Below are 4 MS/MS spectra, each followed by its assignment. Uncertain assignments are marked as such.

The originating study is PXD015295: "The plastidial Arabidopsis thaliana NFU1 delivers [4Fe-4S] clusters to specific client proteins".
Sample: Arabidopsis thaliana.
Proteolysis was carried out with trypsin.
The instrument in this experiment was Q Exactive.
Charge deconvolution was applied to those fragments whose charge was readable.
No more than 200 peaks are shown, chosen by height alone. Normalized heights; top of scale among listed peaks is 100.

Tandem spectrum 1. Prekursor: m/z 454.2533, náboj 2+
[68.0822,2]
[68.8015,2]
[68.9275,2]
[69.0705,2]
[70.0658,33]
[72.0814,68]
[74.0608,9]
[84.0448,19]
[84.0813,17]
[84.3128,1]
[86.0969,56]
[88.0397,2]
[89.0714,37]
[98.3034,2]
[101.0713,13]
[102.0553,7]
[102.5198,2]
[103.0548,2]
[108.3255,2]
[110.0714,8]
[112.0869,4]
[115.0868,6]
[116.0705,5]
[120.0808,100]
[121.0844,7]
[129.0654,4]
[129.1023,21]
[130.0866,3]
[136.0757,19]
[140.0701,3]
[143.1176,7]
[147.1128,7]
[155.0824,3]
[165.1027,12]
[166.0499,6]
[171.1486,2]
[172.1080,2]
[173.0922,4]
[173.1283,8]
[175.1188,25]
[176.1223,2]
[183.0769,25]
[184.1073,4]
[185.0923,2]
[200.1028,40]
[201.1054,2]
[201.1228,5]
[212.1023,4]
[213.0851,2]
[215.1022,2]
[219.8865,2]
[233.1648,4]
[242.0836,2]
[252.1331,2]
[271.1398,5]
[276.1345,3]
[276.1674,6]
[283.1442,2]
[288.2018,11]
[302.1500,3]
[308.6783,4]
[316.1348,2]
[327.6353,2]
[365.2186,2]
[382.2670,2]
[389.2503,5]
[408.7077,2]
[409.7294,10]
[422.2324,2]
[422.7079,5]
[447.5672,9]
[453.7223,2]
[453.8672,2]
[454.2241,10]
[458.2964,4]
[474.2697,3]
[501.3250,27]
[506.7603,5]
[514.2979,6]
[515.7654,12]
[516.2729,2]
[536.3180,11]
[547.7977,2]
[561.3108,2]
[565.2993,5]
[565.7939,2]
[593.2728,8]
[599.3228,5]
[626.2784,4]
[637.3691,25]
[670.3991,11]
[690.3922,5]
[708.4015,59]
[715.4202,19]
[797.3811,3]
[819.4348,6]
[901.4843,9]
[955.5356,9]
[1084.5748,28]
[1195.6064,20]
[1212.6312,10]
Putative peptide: AQATFLTR (95%)
Mass error: -0.3 ppm
Bonds covered: 6 of 7
Marked peaks: 74.0608: imm T, 84.0448: imm Q-NH3, 86.0969: imm L/I, 101.0713: imm Q, 112.0869: imm R-NH3, 120.0808: imm F, 121.0844: imm F M+1, 172.1080: a2, 175.1188: y1, 176.1223: y1 M+1, 183.0769: b2-NH3, 200.1028: b2, 201.1054: b2 M+1, 271.1398: b3, 276.1674: y2, 389.2503: y3, 409.7294: y7-H2O 2+, 536.3180: y4, 637.3691: y5, 690.3922: y6-H2O, 708.4015: y6, 819.4348: y7-NH3

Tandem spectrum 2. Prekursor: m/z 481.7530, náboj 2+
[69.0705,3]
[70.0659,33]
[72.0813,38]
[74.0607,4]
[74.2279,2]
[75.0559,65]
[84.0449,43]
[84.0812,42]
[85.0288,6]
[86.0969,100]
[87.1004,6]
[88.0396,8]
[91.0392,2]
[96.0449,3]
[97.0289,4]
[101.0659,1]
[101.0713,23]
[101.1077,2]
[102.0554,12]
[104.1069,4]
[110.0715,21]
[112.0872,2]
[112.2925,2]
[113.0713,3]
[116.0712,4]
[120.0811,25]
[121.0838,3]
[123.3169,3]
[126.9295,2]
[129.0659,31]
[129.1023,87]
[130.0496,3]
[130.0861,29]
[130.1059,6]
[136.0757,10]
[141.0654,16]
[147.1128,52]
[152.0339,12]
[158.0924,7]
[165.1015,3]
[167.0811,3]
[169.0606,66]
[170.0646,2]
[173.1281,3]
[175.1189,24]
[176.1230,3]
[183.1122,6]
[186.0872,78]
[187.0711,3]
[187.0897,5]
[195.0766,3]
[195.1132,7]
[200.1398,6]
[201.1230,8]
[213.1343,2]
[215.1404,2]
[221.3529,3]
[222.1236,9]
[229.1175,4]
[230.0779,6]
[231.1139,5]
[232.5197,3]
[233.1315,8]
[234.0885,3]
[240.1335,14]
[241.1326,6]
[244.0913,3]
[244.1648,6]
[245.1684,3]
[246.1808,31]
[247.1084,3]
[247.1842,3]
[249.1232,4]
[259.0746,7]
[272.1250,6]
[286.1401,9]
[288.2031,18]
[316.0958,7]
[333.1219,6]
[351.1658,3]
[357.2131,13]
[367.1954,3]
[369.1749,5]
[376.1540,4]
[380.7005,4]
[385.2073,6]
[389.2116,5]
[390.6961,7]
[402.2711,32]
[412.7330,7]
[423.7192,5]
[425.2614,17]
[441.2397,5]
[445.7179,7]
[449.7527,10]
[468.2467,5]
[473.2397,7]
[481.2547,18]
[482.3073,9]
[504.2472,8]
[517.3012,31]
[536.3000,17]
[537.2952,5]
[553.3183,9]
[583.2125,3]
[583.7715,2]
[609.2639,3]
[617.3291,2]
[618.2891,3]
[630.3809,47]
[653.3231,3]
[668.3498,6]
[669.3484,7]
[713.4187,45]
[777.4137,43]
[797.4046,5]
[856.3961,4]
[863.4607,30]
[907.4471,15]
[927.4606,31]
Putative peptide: GQM(+15.99)LDGVVK (85%)
Mass error: +1.2 ppm
Bonds covered: 6 of 8
Marked peaks: 72.0813: imm V, 84.0449: imm Q-NH3, 84.0812: imm K-NH3, 86.0969: imm L/I, 87.1004: imm L/I M+1, 88.0396: imm D, 101.0713: imm Q, 101.1077: imm K, 129.1023: y1-H2O, 130.0861: y1-NH3, 130.1059: y1-H2O M+1, 147.1128: y1, 158.0924: a2, 169.0606: b2-NH3, 170.0646: b2-NH3 M+1, 186.0872: b2, 187.0897: b2 M+1, 246.1808: y2, 247.1842: y2 M+1, 272.1250: DGV internal, 286.1401: LDG internal, 316.0958: b3-NH3, 333.1219: b3, 357.2131: y7-CH4SO 2+, 376.1540: M(+15.99)LD internal, 380.7005: y7-NH3 2+, 385.2073: LDGV internal, 389.2116: y7 2+, 402.2711: y4, 449.7527: precursor-CH4SO 2+, 473.2397: precursor-NH3 2+, 517.3012: y5, 630.3809: y6, 653.3231: b7-CH4SO, 713.4187: y7-CH4SO, 777.4137: y7

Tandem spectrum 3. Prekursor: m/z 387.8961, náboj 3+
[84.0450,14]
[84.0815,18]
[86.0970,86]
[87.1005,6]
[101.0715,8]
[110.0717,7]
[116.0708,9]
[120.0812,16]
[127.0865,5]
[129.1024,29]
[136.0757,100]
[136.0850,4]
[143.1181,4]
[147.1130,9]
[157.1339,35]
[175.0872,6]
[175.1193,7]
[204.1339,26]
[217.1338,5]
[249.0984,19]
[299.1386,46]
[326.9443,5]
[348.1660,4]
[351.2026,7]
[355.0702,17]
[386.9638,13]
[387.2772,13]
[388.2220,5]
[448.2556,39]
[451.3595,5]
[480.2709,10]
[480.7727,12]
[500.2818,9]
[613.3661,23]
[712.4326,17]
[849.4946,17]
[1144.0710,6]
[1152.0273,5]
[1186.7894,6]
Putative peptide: ALQHVLERVP (95%)
Mass error: -0.1 ppm
Bonds covered: 5 of 9
Marked peaks: 84.0450: imm E-H2O, 86.0970: imm L/I, 87.1005: imm L/I M+1, 101.0715: imm Q, 110.0717: imm H, 116.0708: y1, 157.1339: a2, 480.2709: y8-H2O 2+, 500.2818: y4, 613.3661: y5, 712.4326: y6, 849.4946: y7

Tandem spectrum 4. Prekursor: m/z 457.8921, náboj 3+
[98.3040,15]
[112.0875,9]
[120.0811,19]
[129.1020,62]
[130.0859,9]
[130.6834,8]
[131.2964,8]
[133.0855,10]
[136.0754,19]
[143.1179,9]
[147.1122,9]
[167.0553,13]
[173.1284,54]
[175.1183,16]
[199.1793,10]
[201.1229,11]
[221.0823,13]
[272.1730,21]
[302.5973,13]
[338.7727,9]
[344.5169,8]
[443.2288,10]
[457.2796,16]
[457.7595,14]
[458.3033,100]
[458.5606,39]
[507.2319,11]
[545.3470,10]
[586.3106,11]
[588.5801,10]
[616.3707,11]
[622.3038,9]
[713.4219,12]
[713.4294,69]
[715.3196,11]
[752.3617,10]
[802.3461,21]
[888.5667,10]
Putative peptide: no peptide assigned